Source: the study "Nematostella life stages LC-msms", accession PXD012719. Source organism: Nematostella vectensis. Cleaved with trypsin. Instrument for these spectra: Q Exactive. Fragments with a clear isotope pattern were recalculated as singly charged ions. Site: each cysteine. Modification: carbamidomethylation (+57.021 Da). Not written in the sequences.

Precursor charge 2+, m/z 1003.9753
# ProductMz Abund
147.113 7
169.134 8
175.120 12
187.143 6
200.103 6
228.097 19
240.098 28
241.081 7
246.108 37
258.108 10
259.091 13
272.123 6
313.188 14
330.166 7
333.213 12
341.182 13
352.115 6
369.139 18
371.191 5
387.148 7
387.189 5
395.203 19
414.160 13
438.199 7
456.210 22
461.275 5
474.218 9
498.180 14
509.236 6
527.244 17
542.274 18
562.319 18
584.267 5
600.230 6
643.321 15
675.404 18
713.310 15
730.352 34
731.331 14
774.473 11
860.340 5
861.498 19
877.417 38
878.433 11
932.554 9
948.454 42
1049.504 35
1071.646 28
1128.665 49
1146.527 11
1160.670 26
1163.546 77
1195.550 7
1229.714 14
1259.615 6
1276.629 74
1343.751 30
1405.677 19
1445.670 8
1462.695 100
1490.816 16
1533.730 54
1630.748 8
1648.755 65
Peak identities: 175.120 -> y1 +R | 395.203 -> y3 +GY | 542.274 -> y4 +F | 643.321 -> y5 +T | 730.352 -> y6 +S | 877.417 -> y7 +F | 948.454 -> y8 +A | 1049.504 -> y9 +T | 1163.546 -> y10 +N | 1276.629 -> y11 +L | 1405.677 -> y12 +E | 1462.695 -> y13 +G | 1533.730 -> y14 +A | 1648.755 -> y15 +D | 246.108 -> b3 +SGT | 474.218 -> b5 +ID | 731.331 -> b8 +AGE | 1146.527 -> y10-NH3 | 1445.670 -> y13-NH3 | 1630.748 -> y15-H2O | 228.097 -> b3-H2O | 341.182 -> b4-H2O | 456.210 -> b5-H2O | 527.244 -> b6-H2O | 584.267 -> b7-H2O | 713.310 -> b8-H2O | 240.098 -> internal AGE-H2O | 258.108 -> internal AGE | 330.166 -> internal TID | 371.191 -> internal AGEL | 387.189 -> internal GTID
Candidate: SGTIDAGELNTAFSTFGYR
Match confidence: almost certain
Mass error: -1.0 ppm | Backbone bonds with an ion: 15 of 18 | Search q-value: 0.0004 | Species: Nematostella vectensis | Residues the ladder does not order: S1-T3, G17-Y18